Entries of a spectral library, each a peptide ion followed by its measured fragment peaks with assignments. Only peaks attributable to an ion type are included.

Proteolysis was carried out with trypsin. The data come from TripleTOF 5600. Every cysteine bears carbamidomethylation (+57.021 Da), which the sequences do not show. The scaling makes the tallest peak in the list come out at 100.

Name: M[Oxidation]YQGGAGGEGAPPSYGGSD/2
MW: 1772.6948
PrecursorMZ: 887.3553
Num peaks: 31
264.13 1 internal PPS-H2O
282.15 1 internal PPS
317.11 4 y(4)-H2O
335.11 3 y(4)
439.16 3 b(3)
498.18 4 y(5)
559.25 3 internal PPSYGG
624.25 2 b(6)
681.27 2 b(7)
682.26 5 y(7)
720.29 2 b(8)-H2O
738.28 2 b(8)
761.31 4 y(8)-H2O
779.32 100 y(8)
849.32 2 b(9)-H2O
850.29 1 b(9)-NH3
850.35 3 y(9)
867.33 4 b(9)
907.38 4 y(10)
924.34 3 b(10)
967.40 2 a(11)
977.38 10 b(11)-H2O
995.39 52 b(11)
1036.43 1 y(11)
1092.44 1 b(12)
1093.44 2 y(12)
1150.48 3 y(13)
1276.52 4 b(14)
1421.60 1 b(15)-H2O
1439.58 5 b(15)
1773.70 12 parent
Certainty: almost certain

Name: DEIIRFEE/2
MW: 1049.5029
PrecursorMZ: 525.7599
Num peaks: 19
102.05 11 imm. E
120.08 9 imm. F
148.06 7 y(1)
217.08 42 a(2)
227.06 7 b(2)-H2O
245.08 41 b(2)
403.72 5 y(6)++
406.16 5 y(3)-H2O
516.76 5 parent-H2O++
563.25 7 y(4)-NH3
580.27 37 y(4)
675.34 5 y(5)-H2O
693.36 100 y(5)
774.41 7 b(6)
788.42 4 y(6)-H2O
789.42 7 y(6)-NH3
806.44 83 y(6)
903.46 11 b(7)
917.47 4 y(7)-H2O
Certainty: almost certain